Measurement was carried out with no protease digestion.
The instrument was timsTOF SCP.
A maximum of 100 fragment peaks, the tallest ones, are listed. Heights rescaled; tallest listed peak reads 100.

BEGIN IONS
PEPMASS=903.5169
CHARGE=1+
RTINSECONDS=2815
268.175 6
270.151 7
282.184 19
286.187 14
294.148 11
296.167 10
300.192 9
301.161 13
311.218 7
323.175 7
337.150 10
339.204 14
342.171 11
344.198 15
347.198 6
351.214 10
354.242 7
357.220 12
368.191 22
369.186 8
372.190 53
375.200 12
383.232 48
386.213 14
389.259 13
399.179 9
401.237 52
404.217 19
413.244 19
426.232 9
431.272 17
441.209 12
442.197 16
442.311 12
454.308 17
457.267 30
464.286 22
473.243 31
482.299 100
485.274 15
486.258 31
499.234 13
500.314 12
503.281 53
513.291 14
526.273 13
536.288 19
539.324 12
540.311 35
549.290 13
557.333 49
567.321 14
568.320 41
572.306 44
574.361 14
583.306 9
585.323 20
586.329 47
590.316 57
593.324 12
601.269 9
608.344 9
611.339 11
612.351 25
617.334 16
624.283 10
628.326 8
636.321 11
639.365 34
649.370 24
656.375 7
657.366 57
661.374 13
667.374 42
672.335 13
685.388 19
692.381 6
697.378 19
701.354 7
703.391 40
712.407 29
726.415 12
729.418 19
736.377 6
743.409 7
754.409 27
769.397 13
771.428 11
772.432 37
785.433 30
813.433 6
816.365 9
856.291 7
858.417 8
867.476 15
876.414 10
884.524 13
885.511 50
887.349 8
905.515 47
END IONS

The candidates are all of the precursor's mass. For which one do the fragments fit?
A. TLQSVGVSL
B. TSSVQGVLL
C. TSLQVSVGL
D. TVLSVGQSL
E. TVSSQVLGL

Candidate D.

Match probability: 0.99
Marked peaks:
- 282.184: internal VLS-H2O
- 300.192: internal VLS
- 347.198: y3
- 357.220: internal LSVG
- 372.190: internal SVGQ
- 383.232: b4-H2O
- 386.213: y4-H2O
- 401.237: b4
- 404.217: y4
- 482.299: b5-H2O
- 485.274: y5-H2O
- 486.258: y5-NH3
- 500.314: b5
- 503.281: y5
- 539.324: b6-H2O
- 557.333: b6
- 572.306: y6-H2O
- 590.316: y6
- 667.374: b7-H2O
- 685.388: b7
- 703.391: y7
- 754.409: b8-H2O
- 772.432: b8
- 785.433: y8-NH3
- 885.511: parent-H2O